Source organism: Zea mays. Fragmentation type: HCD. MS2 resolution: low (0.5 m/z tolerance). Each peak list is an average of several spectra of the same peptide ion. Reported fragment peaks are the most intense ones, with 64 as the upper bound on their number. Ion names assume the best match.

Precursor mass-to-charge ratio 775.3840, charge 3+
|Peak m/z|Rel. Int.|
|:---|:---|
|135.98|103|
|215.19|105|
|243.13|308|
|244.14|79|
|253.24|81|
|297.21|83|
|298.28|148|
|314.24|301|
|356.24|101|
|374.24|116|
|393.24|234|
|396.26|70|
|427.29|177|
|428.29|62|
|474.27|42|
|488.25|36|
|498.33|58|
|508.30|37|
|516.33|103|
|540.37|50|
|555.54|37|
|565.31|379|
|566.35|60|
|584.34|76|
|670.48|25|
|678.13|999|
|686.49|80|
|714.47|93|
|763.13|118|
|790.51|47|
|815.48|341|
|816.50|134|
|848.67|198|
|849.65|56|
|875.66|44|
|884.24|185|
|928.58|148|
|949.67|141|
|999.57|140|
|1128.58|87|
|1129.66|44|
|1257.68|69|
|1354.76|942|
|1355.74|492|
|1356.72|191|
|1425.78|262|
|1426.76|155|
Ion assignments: {"393.24": "y3 +SMR", "508.30": "y4 +D", "565.31": "y5 +G", "815.48": "y7 +HI", "928.58": "y8 +L", "999.57": "y9 +A", "1128.58": "y10 +E", "1257.68": "y11 +E", "1354.76": "y12 +P", "678.13": "y12²⁺", "1425.78": "y13 +A", "763.13": "y14²⁺ +V", "848.67": "y16²⁺ +GN", "884.24": "y17²⁺ +A", "949.67": "y18²⁺ +M", "714.47": "y20³⁺ +LE", "298.28": "b3 +IAL", "427.29": "b4 +E", "686.49": "b7 +MAG", "540.37": "b5-H2O", "428.29": "b4 iso1", "566.35": "y5 iso1", "816.50": "y7 iso1", "1129.66": "y10 iso1", "1355.74": "y12 iso1", "1426.76": "y13 iso1"}
ID: IALEMAGNVAPEEALHIGDSMR
Posterior probability: 99%
Residues whose order the peaks leave open: I1-A2, H16-I17, S20-R22